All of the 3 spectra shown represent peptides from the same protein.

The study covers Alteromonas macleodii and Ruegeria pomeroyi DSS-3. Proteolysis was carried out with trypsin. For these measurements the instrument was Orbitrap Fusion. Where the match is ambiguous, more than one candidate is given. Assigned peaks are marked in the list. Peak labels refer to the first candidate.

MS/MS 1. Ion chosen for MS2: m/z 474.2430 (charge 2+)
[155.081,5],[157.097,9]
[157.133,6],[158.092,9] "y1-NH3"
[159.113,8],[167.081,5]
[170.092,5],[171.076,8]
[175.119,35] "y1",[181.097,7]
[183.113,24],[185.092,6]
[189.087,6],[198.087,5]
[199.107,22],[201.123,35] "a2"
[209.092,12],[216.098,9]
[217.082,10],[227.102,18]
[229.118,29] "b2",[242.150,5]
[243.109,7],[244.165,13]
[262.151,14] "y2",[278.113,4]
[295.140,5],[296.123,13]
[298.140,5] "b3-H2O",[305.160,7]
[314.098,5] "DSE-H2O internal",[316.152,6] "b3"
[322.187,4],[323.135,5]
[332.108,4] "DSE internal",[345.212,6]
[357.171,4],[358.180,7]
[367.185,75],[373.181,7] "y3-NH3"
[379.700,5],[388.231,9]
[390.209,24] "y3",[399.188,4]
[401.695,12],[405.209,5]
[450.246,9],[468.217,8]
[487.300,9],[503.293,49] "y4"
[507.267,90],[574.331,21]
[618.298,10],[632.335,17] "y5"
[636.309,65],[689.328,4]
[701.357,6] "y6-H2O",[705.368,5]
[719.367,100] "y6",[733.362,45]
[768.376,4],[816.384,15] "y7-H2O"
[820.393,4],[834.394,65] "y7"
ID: LDSELQSR - 99%
Another precursor seems to contribute: AGSPEGGAFR (2+, m/z 474.73): 216.098 -> b3; 322.187 -> y2; 450.246 -> y4; 507.267 -> y5; 636.309 -> y6; 733.362 -> y7; 820.393 -> y8

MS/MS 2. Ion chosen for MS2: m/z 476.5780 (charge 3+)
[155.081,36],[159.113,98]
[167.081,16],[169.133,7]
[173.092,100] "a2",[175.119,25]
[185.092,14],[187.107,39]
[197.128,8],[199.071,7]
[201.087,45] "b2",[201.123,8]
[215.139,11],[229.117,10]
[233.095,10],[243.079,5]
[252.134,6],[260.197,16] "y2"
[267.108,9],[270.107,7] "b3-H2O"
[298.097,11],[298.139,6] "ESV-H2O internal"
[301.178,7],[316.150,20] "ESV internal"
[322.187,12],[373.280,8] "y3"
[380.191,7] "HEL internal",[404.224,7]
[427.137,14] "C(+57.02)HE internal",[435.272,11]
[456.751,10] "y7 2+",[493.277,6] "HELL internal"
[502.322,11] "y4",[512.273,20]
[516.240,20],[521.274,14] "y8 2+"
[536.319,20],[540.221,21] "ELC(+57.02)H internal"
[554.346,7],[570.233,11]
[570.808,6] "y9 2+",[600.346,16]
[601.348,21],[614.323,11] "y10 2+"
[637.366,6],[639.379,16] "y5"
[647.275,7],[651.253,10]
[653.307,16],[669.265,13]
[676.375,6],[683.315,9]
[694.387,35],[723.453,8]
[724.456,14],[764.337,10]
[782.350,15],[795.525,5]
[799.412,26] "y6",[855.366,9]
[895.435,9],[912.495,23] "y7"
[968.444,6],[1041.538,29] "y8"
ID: AESVELC(+57.02)HELLK - 99%

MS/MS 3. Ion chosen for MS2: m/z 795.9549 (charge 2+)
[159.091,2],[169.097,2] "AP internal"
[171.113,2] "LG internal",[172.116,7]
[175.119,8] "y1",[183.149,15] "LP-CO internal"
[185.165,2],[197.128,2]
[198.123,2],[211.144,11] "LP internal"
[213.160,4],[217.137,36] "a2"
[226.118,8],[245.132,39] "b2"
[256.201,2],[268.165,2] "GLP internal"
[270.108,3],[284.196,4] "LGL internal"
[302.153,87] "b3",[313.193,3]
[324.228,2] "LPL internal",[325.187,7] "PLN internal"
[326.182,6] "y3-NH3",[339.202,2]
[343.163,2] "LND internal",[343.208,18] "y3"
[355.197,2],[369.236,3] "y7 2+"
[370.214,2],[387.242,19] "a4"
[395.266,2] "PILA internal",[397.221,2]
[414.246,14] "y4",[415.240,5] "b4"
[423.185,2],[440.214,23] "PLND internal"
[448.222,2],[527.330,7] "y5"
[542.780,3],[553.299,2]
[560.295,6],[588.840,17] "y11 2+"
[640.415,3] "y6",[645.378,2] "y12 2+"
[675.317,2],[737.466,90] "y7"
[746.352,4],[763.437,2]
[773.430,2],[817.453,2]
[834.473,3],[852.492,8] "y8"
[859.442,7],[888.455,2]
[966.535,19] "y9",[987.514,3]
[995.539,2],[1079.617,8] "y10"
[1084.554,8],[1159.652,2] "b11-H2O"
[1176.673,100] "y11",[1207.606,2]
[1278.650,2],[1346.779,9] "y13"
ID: MLGLPLNDPILAPAR - 99%
Another precursor seems to contribute: FGDGVITPEPDGIPQLADWQAR (3+, m/z 794.73): 560.295 -> y4; 675.317 -> y5; 859.442 -> y7; 1084.554 -> y9

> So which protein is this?
Uncharacterized protein (SPO2724, Q5LPX2, Ruegeria pomeroyi).

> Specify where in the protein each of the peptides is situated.
LDSELQSR (501-508), AESVELCHELLK (887-898), MLGLPLNDPILAPAR (979-993).

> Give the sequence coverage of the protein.
Coverage = 35/1346 residues = 3%.